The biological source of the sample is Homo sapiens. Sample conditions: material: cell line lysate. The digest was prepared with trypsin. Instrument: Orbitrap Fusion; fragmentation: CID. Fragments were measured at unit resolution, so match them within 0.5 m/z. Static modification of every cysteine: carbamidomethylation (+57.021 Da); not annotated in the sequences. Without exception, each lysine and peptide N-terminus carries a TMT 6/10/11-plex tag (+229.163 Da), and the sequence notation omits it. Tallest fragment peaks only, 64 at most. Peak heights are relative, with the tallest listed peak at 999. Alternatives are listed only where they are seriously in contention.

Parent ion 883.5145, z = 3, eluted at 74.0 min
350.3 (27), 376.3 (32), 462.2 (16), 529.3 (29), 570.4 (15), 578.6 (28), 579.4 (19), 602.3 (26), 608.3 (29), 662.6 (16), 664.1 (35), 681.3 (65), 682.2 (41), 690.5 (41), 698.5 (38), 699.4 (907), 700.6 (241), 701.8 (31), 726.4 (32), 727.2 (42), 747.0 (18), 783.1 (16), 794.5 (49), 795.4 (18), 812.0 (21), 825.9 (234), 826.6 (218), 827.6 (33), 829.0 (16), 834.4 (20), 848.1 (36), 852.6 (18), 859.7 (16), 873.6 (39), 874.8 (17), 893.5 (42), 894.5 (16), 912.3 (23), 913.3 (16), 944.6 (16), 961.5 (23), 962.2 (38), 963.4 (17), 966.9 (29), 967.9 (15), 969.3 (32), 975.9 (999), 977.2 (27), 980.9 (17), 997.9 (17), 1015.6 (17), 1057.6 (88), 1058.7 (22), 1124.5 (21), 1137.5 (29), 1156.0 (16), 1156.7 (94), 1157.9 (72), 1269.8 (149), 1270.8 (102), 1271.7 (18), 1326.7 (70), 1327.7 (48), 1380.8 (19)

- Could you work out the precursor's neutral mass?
  Mass (neutral) 2647.522 Da, computed as (m/z − 1.00728) × 3.

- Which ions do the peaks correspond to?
  * 376.3 = y1
* 602.3 = y3
* 699.4 = y4
* 350.3 = y4^2+
* 690.5 = y10^2+
* 462.2 = b2
* 1057.6 = b8
* 1156.7 = b9
* 1269.8 = b10
* 1326.7 = b11
* 664.1 = b11^2+
* 825.9 = b14^2+
* 975.9 = b16^2+
* 700.6 = y4 M+1
* 1058.7 = b8 M+1
* 1270.8 = b10 M+1
* 1327.7 = b11 M+1

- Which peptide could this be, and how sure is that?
  MTPSNIAIVLGPNLLWPPEK, confident, 98%